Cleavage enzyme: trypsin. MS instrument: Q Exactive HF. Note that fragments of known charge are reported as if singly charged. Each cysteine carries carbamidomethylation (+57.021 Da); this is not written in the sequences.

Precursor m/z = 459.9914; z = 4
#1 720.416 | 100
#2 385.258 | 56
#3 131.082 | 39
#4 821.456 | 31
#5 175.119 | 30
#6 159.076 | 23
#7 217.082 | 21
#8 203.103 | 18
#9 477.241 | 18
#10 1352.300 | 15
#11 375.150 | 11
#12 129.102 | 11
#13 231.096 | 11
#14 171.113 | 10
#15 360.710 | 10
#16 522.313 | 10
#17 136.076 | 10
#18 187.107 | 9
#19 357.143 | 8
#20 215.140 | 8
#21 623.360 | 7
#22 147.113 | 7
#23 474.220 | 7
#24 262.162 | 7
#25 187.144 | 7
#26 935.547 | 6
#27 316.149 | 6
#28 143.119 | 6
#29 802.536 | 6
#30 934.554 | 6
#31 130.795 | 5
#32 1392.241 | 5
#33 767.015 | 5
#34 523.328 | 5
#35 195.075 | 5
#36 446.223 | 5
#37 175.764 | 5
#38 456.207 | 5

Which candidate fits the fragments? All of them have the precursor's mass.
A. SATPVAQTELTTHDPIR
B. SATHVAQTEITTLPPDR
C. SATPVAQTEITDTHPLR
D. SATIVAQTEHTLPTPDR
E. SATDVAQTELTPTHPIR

Option: E; peptide: SATDVAQTELTPTHPIR.

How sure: near certain
Matched peaks: y6 720.416; y3 385.258; a2 131.082; y7 821.456; y1 175.119; b2 159.076; int(TD) 217.082; int(TE-CO) 203.103; b4 375.150; int(TE) 231.096; int(VA) 171.113; y6^2 360.710; y4 522.313; b4-H2O 357.143; int(LT) 215.140; y5 623.360; b5 474.220; int(LT-CO) 187.144; int(TDV) 316.149; int(VA-CO) 143.119; y8 934.554; a5 446.223; b5-H2O 456.207